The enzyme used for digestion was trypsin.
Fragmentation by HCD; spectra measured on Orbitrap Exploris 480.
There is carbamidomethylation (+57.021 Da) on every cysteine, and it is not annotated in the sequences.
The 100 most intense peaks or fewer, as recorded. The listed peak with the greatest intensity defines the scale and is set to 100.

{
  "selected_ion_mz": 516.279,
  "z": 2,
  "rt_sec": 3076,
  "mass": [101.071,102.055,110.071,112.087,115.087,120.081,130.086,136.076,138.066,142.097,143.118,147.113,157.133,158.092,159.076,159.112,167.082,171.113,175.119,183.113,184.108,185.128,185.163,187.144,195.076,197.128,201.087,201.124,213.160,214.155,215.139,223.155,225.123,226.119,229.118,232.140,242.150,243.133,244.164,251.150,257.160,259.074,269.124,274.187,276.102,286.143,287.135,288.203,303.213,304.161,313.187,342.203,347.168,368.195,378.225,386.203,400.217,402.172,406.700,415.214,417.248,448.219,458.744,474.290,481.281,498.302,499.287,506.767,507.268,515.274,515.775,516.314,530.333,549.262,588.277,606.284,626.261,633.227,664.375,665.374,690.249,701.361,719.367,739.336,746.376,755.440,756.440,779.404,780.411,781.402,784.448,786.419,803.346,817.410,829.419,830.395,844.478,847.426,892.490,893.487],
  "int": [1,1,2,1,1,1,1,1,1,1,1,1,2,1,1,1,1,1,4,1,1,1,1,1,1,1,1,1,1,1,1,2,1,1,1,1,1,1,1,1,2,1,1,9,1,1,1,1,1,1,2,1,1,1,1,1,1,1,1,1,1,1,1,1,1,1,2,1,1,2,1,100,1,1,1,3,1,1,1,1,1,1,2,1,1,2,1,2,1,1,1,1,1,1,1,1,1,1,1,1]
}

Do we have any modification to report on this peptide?
No.

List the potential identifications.
  AIQLGTTDGR: 99%

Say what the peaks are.
101.071	imm Q
112.087	imm R-NH3
157.133	a(2)+
158.092	y(1)-NH3+
175.119	y(1)+
185.128	b(2)+
232.140	y(2)+
313.187	b(3)+
347.168	y(3)+
400.217	int QLGT
415.214	y(8)-H2O++
448.219	y(4)+
549.262	y(5)+
588.277	y(6)-H2O+
606.284	y(6)+
701.361	y(7)-H2O+
719.367	y(7)+
829.419	y(8)-H2O+
830.395	y(8)-NH3+
847.426	y(8)+